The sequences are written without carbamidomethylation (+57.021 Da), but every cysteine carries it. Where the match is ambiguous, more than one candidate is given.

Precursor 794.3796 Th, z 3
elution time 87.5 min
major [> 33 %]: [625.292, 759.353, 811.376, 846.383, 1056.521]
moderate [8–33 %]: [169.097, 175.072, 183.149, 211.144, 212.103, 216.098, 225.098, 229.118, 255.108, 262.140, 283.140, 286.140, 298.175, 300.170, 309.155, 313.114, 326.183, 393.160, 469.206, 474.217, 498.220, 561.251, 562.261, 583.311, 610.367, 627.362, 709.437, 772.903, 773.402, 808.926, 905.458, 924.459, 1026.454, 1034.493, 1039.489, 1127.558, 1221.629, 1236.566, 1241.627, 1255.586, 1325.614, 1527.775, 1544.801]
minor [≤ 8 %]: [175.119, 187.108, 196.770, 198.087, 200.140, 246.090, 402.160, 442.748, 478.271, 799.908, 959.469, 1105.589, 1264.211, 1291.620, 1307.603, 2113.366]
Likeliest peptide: SHGTELWLDSQAPLSPTSPDDK
Confidence: high
PTMs: none
Theoretical neutral mass: 2380.1183 Da
Explained intensity: 61%
Bonds covered: 13 of 21
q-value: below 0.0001
Protein's organism: Dicentrarchus labrax
Peak assignments: internal AP (169.097); internal PL-CO (183.149); internal SQ-H2O (198.087); internal PL (211.144); internal SQ (216.098); b2+ (225.098); internal LD (229.118); y2+ (262.140); internal SPT (286.140); internal PLS (298.175); internal LW (300.170); internal DSQA (402.160); y4+ (474.217); internal PTSPD (498.220); y5+ (561.251); internal PLSPTS (583.311); b6+ (625.292); y7+ (759.353); b7+ (811.376); y8+ (846.383); b8+ (924.459); y9+ (959.469); b9+ (1039.489); y10+ (1056.521); y11+ (1127.558); b11-H2O+ (1236.566); b12-H2O+ (1307.603); b12+ (1325.614)
Another precursor seems to contribute: GGASVNMFAPNIDQMHVVNHLK (3+, m/z 793.73): y5+ (610.367); y6+ (709.437); y9+ (1105.589); y13+ (1544.801)

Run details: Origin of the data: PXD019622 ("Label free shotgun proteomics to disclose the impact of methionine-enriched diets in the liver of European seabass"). The sample derives from Dicentrarchus labrax. Sample conditions: material: liver; time: 85 days of feeding. Proteolysis was carried out with trypsin. Acquisition instrument: Q Exactive.